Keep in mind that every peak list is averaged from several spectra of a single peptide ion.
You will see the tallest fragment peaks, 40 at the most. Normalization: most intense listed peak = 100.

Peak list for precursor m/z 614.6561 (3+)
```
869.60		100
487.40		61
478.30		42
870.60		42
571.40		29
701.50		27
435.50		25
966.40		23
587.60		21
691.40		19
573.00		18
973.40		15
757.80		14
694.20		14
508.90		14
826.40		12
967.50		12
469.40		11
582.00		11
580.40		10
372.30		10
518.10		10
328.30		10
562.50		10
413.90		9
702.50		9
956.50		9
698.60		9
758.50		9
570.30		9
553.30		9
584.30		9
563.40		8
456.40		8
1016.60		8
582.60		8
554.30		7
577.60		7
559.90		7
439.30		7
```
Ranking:
1) QAQQGGQQM[+15.9949]PAVGVVTVK: 0.90
Modifications: oxidation on M9; Chemical formula: C77H132N24O26S; Calculated mass: 1840.9465 Da; Backbone bonds with an ion: 7 of 17; Source protein: Multidrug efflux pump subunit AcrA (acrA, P0AE06); Position in protein: 29-46; Species: Escherichia coli
Peaks accounted for:
```
869.60		100 (y9+)
487.40		61 (b9++)
478.30		42 (b9-H2O++)
870.60		42 (y9+ 13C)
571.40		29 (b11++)
701.50		27 (y7+)
435.50		25 (y9++)
966.40		23 (?)
587.60		21 (?)
691.40		19 (?)
573.00		18 (y11++)
973.40		15 (b9+)
757.80		14 (y15++)
694.20		14 (y14++)
508.90		14 (y10++)
826.40		12 (b8+)
967.50		12 (?)
469.40		11 (?)
582.00		11 (?)
580.40		10 (?)
372.30		10 (?)
518.10		10 (?)
328.30		10 (b3+)
562.50		10 (b11-H2O++)
413.90		9 (b8++)
702.50		9 (y7+ 13C)
956.50		9 (?)
698.60		9 (?)
758.50		9 (?)
570.30		9 (b6+)
553.30		9 (b6-NH3+)
584.30		9 (?)
563.40		8 (?)
456.40		8 (b4+)
1016.60		8 (y10+)
582.60		8 (?)
554.30		7 (?)
577.60		7 (?)
559.90		7 (?)
439.30		7 (b4-NH3+)
```

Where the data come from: The sample was taken from Escherichia coli. Fragmentation by CID. The fragment scans are low resolution (about ±0.5 m/z).